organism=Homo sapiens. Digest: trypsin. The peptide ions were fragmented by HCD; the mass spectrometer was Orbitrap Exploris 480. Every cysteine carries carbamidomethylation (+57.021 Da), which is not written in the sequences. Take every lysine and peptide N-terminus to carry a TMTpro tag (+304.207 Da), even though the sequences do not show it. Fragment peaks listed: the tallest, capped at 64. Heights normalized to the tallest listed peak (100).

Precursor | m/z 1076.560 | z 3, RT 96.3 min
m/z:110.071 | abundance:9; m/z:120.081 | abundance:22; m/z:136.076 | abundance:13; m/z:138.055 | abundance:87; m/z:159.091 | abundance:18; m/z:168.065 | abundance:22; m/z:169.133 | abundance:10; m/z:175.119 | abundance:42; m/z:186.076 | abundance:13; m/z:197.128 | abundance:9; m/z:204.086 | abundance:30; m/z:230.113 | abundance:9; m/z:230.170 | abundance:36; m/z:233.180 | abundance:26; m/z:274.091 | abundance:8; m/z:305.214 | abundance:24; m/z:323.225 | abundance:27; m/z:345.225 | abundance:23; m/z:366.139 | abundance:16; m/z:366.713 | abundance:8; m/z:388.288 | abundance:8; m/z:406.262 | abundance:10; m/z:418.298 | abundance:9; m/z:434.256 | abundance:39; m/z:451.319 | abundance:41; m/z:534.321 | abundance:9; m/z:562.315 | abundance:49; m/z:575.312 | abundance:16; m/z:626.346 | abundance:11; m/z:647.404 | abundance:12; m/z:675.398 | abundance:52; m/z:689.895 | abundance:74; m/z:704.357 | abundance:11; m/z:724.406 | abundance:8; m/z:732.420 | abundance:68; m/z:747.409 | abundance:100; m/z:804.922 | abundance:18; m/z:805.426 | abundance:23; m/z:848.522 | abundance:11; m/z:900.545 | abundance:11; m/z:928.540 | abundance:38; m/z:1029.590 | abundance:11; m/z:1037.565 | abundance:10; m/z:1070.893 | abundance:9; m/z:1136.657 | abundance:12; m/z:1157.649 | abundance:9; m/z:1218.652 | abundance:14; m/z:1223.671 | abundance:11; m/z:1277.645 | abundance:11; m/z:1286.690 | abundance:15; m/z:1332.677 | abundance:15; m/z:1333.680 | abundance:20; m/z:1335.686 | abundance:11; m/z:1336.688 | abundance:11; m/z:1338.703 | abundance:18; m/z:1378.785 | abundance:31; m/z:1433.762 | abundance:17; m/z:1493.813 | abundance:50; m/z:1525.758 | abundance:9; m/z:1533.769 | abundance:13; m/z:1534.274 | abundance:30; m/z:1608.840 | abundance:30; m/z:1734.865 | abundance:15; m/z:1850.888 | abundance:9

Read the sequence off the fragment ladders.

The neutral mass of the precursor (m/z 1076.560, 3+) is 3226.658 Da.

y series, C-terminal end first, starting from the mass of water plus a proton (19.018):
y1 175.119: +156.101 = R
y3 345.225: +170.106 = tentatively A + V, or G + L/I, order unknown
y5 575.312: +230.087 = tentatively E + T, order unknown
y6 704.357: +129.045 = E
y7 1136.657: +432.300 = K(+304.21)
y9 1378.785: +242.128 = tentatively E + L/I, order unknown
y10 1493.813: +115.028 = perhaps D
y11 1608.840: +115.027 = D
Going from the last y ion to the whole peptide (MH+): 1618.83 = residues not identified by this step

b ions: N-terminus first, starting mass one proton (1.007):
b1 434.256: +433.249 = E with the terminal +304.21
b2 562.315: +128.059 = Q
b3 675.398: +113.083 = L/I
b4 732.420: +57.022 = G
b6 928.540: +196.120 = tentatively P + V, order unknown
b7 1029.590: +101.050 = T
b8 1157.649: +128.059 = Q
b9 1286.690: +129.041 = E
b10 1433.762: +147.072 = F
b12 1734.865: +301.103 = tentatively D + W, order unknown

From b 1433.762, y 1608.840 and the neutral mass: 186.07 = W

What the steps support is EQLG{196.120}TQEFWD{115.028}{242.128}KE{230.087}{170.106}R; they leave the rest open. L = Leu or Ile.

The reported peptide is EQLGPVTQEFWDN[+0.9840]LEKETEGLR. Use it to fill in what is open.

196.120: PV, 196.121 by calculation
115.028: N[+0.9840], 115.027 by calculation
242.128: LE, 242.127 by calculation
230.087: TE, 230.090 by calculation
170.106: GL, 170.106 by calculation
The peptide's calculated mass is 3226.664 Da.

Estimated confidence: 0.99
Annotated peaks: 175.119 -> y1, 345.225 -> y3, 575.312 -> y5, 704.357 -> y6, 1136.657 -> y7, 1378.785 -> y9, 689.895 -> y9^2, 1493.813 -> y10, 747.409 -> y10^2, 1608.840 -> y11, 804.922 -> y11^2, 1333.680 -> y20^2, 434.256 -> b1, 562.315 -> b2, 675.398 -> b3, 732.420 -> b4, 928.540 -> b6, 1029.590 -> b7, 1157.649 -> b8, 1286.690 -> b9, 1433.762 -> b10, 1734.865 -> b12, 406.262 -> a1, 534.321 -> a2, 647.404 -> a3, 900.545 -> a6, 1070.893 -> parent-NH3^3, 169.133 -> PV-CO internal, 197.128 -> PV internal, 230.113 -> TQ internal, 120.081 -> immonium F, 159.091 -> immonium W, 305.214 -> tag ion, 805.426 -> y11^2 13C